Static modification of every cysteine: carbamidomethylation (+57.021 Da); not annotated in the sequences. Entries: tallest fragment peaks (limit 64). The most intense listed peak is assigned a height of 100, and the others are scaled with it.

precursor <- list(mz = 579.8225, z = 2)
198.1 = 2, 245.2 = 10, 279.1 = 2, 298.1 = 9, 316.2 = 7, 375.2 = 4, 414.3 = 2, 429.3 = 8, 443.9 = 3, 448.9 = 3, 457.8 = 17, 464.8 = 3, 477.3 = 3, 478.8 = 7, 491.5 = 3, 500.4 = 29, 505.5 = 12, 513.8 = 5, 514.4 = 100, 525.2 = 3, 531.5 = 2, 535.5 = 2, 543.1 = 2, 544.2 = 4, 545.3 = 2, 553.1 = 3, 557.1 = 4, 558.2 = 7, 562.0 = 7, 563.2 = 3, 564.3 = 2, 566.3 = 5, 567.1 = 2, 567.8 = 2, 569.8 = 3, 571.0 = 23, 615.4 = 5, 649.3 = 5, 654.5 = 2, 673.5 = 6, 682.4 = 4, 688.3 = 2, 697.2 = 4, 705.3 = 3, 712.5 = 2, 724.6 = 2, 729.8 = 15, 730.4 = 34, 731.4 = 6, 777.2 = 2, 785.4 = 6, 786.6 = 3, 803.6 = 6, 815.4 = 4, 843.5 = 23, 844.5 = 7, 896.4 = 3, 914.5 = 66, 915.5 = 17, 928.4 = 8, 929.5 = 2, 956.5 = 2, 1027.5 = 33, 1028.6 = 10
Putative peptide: DSIIDDRVIL
Est. probability: 99%
Mods: none
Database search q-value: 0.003
Protein match: Lambda-crystallin homolog (CRYL1, Q9Y2S2)
Position in protein: 110-119
Organism: Homo sapiens
Order not shown by the fragments: D1-S2
Labelled peaks:
m/z 245.2: y2
m/z 298.1: b3-H2O
m/z 316.2: b3
m/z 429.3: b4
m/z 457.8: b8++
m/z 500.4: y4
m/z 505.5: b9-H2O++
m/z 514.4: b9++
m/z 544.2: b5
m/z 545.3: b5 13C
m/z 571.0: precursor-H2O++
m/z 615.4: y5
m/z 730.4: y6
m/z 731.4: y6 13C
m/z 815.4: b7
m/z 843.5: y7
m/z 844.5: y7 13C
m/z 896.4: b8-H2O
m/z 914.5: b8
m/z 915.5: b8 13C
m/z 956.5: y8
m/z 1027.5: b9
m/z 1028.6: b9 13C

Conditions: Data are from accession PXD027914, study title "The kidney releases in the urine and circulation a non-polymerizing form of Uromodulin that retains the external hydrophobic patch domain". The sample was prepared from Homo sapiens. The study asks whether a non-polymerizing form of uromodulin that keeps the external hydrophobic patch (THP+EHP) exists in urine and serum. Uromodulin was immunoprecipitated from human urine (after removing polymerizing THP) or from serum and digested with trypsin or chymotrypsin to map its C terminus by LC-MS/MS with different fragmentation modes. Experimental condition: method: Orbitrap Fusion Lumos, chymotrypsin digest, CID. Digestion was done with chymotrypsin. Precursor fragmentation: CID. Fragment tolerance: 0.5 m/z.